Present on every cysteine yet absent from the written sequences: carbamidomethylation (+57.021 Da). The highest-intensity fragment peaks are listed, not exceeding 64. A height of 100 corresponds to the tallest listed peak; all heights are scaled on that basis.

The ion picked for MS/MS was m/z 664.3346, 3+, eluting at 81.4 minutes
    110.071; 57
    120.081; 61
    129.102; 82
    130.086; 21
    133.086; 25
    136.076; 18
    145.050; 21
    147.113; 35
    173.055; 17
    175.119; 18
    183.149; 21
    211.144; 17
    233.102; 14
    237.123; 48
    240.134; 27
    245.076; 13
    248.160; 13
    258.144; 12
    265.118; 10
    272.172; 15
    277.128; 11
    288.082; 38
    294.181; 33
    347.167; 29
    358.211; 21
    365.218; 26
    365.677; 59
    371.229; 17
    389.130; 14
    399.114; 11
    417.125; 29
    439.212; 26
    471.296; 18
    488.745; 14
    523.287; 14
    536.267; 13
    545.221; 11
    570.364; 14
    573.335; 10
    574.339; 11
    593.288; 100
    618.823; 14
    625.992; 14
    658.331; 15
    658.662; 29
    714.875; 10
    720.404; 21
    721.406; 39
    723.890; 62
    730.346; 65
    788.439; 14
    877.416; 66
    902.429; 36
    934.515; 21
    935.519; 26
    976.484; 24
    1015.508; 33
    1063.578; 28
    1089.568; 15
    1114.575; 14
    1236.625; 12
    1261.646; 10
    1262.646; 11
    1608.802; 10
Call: N(+0.98)GDEKPLFLVFHGGSGSTK
Estimated confidence: 98%
Modified residues: deamidation on N1
Elemental formula: C89H135N23O29
Theoretical neutral mass: 1989.9796 Da
Precursor mass error: +1.2 ppm
Intensity explained: 70%
Backbone bonds with an ion: 14 of 18
Precursor neutral mass: 1989.982 Da
Labelled peaks: 110.071 [H immonium]; 120.081 [F immonium]; 129.102 [y1-H2O]; 130.086 [y1-NH3]; 147.113 [y1]; 173.055 [b2]; 183.149 [internal-PL-CO]; 211.144 [internal-PL]; 240.134 [internal-EK-H2O]; 245.076 [internal-DE]; 248.160 [y2]; 258.144 [internal-EK]; 288.082 [b3]; 358.211 [internal-PLF]; 365.677 [y8 2+]; 389.130 [a4]; 399.114 [b4-H2O]; 417.125 [b4]; 439.212 [y9 2+]; 471.296 [internal-PLFL]; 488.745 [y10 2+]; 536.267 [y6]; 545.221 [b5]; 570.364 [internal-PLFLV]; 593.288 [y7]; 618.823 [y12 2+]; 625.992 [y18 3+]; 658.331 [p-H2O 3+]; 658.662 [p-NH3 3+]; 723.890 [y14 2+]; 730.346 [y8]; 877.416 [y9]; 902.429 [b8]; 976.484 [y10]; 1015.508 [b9]; 1089.568 [y11]; 1114.575 [b10]; 1261.646 [b11]; 1262.646 [b11 iso1]

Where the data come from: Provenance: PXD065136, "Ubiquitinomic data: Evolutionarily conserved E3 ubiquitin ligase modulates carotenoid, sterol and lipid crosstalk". Sample from Phaffia rhodozyma. Digest: trypsin. Data were collected with HCD fragmentation on Q Exactive HF-X.